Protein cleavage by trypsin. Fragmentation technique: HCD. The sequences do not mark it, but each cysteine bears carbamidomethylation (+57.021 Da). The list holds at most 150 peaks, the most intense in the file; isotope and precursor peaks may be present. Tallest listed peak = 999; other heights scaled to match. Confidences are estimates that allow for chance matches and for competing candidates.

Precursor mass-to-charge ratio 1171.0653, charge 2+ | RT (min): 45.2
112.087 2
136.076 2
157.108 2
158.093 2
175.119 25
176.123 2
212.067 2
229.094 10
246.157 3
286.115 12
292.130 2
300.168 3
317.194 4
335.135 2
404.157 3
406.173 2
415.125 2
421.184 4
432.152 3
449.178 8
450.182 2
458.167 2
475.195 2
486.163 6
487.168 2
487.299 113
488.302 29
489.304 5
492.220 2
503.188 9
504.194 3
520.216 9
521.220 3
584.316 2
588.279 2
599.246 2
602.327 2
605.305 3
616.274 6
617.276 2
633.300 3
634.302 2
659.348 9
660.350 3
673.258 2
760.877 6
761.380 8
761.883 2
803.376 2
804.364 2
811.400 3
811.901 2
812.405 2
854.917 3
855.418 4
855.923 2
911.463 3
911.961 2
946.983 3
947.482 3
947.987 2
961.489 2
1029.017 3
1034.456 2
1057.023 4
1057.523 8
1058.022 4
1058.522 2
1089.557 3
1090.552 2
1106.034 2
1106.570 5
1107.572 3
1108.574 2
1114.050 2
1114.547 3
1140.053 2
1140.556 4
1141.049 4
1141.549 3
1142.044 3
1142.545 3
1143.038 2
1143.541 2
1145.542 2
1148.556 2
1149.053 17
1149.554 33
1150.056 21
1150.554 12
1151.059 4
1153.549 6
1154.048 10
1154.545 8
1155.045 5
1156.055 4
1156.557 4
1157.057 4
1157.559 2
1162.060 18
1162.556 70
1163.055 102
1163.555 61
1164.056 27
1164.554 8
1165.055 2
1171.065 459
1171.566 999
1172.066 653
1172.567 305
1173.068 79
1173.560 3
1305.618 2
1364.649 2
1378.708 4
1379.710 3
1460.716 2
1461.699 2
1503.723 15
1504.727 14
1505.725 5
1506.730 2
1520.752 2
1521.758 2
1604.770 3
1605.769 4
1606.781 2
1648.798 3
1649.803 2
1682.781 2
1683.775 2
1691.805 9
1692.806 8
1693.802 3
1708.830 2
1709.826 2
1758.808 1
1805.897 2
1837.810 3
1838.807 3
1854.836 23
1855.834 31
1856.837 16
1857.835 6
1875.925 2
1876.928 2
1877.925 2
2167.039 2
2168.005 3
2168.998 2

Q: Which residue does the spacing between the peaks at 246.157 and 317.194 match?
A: Gap 71.037: alanine (A), residue mass 71.037.

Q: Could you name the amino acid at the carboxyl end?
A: It is arginine (R).

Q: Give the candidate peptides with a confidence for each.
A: NNGYAISTPTSEQYRGDGIAAR
ID confidence: firm, 99%
Alternative assignments: nothing close

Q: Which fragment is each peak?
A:
mz,ion
1171.57,parent(2+) 13C
1172.07,parent(2+) 13C2
1171.07,parent(2+)
1172.57,parent(2+) 13C3
487.30,y5
1163.06,parent-NH3(2+) 13C
1162.56,parent-NH3(2+)
1163.56,parent-NH3(2+) 13C2
1855.83,b17 13C
488.30,y5 13C
1164.06,parent-NH3(2+) 13C3
175.12,y1
1854.84,b17
1162.06,parent-H2O(2+)
1856.84,b17 13C2
1503.72,y14-NH3
1504.73,y14-NH3 13C
286.12,b3
229.09,b2
503.19,b5-NH3
520.22,b5
659.35,y7
1691.81,y16-NH3
1692.81,y16-NH3 13C
1057.52,y20(2+) 13C
761.38,y14(2+) 13C
449.18,b4
760.88,y14(2+)
1857.84,b17 13C3
616.27,b6-NH3
1505.73,y14-NH3 13C2
1106.57,y10
489.30,y5 13C2
421.18,a4
855.42,y16(2+) 13C
1057.02,y20(2+)
1058.02,y20(2+) 13C2
1605.77,y15-NH3 13C
317.19,y3
1107.57,y10 13C
854.92,y16(2+)
605.31,a6
246.16,y2
1693.80,y16-NH3 13C2
811.40,y15(2+)
911.46,y17(2+)
432.15,b4-NH3
660.35,y7 13C
633.30,b6
1114.55,y21(2+) 13C
946.98,y18(2+)
1604.77,y15-NH3
521.22,b5 13C
1837.81,b17-NH3
300.17,y3-NH3
947.48,y18(2+) 13C
1838.81,b17-NH3 13C
504.19,b5-NH3 13C
911.96,y17(2+) 13C
406.17,internal NGYA
1521.76,y14 13C
761.88,y14(2+) 13C2
855.92,y16(2+) 13C2
811.90,y15(2+) 13C
1876.93,y18-NH3 13C
1709.83,y16 13C
292.13,internal QY
947.99,y18(2+) 13C2
1114.05,y21(2+)
136.08,imm Y
1058.52,y20(2+) 13C3
1305.62,y12-NH3
212.07,b2-NH3
1683.78,b15 13C
584.32,y6-H2O
812.41,y15(2+) 13C2
492.22,a5
1606.78,y15-NH3 13C2
1877.93,y18-NH3 13C2
1506.73,y14-NH3 13C3
112.09,imm R-NH3
803.38,b8-H2O
158.09,y1-NH3
1520.75,y14
157.11,y1-H2O
450.18,b4 13C
1682.78,b15
335.14,internal NGY
1108.57,y10 13C2
602.33,y6
634.30,b6 13C
961.49,y9-NH3
617.28,b6-NH3 13C
1708.83,y16
176.12,y1 13C
1875.93,y18-NH3

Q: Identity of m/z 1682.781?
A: The peak at m/z 1682.781 belongs to b15, i.e. the first 15 residues (NNGYAISTPTSEQYR), charge 1+.

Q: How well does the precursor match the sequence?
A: Against the calculated m/z of 1171.0620, the error is +2.8 ppm.

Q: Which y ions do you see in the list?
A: y1, y2, y3, y5, y6, y7, y10, y14, y15, y16, y17, y18, y20 and y21.

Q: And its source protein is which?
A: 2-oxoisovalerate dehydrogenase subunit alpha, mitochondrial (BCKDHA, P12694), residues 266 to 287.